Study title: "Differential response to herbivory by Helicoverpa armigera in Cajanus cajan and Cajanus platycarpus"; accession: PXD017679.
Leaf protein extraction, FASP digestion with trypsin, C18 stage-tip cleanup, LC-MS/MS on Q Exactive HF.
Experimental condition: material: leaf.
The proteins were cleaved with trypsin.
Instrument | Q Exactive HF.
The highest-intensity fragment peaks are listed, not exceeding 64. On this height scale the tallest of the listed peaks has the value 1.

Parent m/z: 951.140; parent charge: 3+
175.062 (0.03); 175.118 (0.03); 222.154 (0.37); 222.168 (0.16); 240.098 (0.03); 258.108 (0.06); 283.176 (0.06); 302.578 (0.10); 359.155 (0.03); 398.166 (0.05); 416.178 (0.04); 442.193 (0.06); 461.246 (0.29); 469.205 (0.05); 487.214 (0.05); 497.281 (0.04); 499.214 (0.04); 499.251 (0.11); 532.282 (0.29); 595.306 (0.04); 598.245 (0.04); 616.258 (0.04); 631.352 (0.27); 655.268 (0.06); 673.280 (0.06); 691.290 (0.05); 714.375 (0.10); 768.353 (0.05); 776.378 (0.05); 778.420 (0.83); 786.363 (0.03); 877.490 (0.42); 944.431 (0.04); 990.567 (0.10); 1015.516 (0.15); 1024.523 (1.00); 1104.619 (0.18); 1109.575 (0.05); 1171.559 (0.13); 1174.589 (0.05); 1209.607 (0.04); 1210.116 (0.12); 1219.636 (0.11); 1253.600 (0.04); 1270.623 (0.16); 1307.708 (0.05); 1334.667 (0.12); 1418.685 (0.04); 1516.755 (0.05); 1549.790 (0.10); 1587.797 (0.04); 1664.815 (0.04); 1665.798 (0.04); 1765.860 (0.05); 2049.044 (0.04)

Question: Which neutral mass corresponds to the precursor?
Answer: 2850.398 Da, which is the difference m/z − 1.00728 multiplied by 3.

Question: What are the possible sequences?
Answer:
  SSTGTAEGIPGKTDSKDDNLVFVAGATGR: 0.99

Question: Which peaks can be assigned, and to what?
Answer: 175.118 [y1], 258.108 [b3-H2O], 283.176 [int. PGK], 359.155 [int. KDD], 416.178 [b5-H2O], 461.246 [y5], 487.214 [b6-H2O], 499.251 [int. PGKTD], 532.282 [y6], 616.258 [b7-H2O], 631.352 [y7], 673.280 [b8-H2O], 691.290 [b8], 778.420 [y8], 786.363 [b9-H2O], 877.490 [y9], 990.567 [y10], 1015.516 [y20-H2O++], 1024.523 [y20++], 1104.619 [y11], 1109.575 [y22++], 1209.607 [y24++], 1210.116 [y24++ iso1], 1219.636 [y12], 1334.667 [y13], 1549.790 [y15], 1664.815 [y16], 1765.860 [y17]

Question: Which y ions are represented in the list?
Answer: y1, y5, y6, y7, y8, y9, y10, y11, y12, y13, y15, y16, y17, y20, y22 and y24.

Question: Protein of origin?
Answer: NAD(P)-binding domain-containing protein (KK1_012326, A0A151TGD5), residues 63 to 91.